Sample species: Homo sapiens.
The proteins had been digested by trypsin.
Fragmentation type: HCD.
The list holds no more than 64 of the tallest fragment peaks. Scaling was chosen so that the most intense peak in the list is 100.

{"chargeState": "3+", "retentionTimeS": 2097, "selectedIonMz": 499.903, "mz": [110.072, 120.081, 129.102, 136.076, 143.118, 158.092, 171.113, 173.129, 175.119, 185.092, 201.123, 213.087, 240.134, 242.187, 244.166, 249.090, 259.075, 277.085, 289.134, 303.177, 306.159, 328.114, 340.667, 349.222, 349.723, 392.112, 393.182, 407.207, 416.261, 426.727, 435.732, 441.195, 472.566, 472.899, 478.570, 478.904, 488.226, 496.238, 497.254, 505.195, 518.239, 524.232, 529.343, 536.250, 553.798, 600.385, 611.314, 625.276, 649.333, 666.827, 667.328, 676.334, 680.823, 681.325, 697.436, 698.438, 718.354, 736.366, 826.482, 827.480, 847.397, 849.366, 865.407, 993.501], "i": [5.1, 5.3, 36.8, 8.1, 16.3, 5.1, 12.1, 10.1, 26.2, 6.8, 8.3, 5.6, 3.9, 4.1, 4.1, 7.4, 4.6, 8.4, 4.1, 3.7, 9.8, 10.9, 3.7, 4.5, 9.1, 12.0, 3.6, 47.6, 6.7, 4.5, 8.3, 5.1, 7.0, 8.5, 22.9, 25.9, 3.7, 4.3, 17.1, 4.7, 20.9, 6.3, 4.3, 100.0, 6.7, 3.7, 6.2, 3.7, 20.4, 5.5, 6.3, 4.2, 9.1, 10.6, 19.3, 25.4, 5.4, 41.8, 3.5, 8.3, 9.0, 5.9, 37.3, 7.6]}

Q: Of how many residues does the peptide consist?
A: 12 amino acid residues.

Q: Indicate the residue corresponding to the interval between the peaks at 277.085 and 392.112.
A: Between the peaks lies a gap of 115.027, matching aspartate (D), for which the residue mass is 115.027.

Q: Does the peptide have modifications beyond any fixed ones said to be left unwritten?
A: Affirmative: oxidation on M1.

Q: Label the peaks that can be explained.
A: y1 = 175.119; y2 = 306.159; y3 = 407.207; y4 = 536.250; y5 = 649.333; y6 = 736.366; y7 = 865.407; y8 = 993.501; y8 2+ = 497.254; y9 2+ = 553.798; y10 2+ = 611.314; b2 = 277.085; b3 = 392.112; b4 = 505.195; b7 = 849.366; y1-NH3 = 158.092; y2-NH3 = 289.134; y4-H2O = 518.239; y6-H2O = 718.354; y7-H2O = 847.397; y11-H2O 2+ = 666.827; b2-CH4SO = 213.087; b2-H2O = 259.075; b3-CH4SO = 328.114; b4-CH4SO = 441.195; a2 = 249.090; prec-CH4SO 3+ = 478.570; int SI-CO = 173.129; int SI = 201.123; int IK = 242.187; prec-CH4SO 3+ iso1 = 478.904; y11-H2O 2+ iso1 = 667.328

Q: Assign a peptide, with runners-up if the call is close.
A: M[Oxidation]EDIKESIETMR
Confidence in the match: 99%
Other possibilities: -

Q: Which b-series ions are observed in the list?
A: b2, b3, b4 and b7.

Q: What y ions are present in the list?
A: y1, y2, y3, y4, y5, y6, y7, y8, y9 and y10.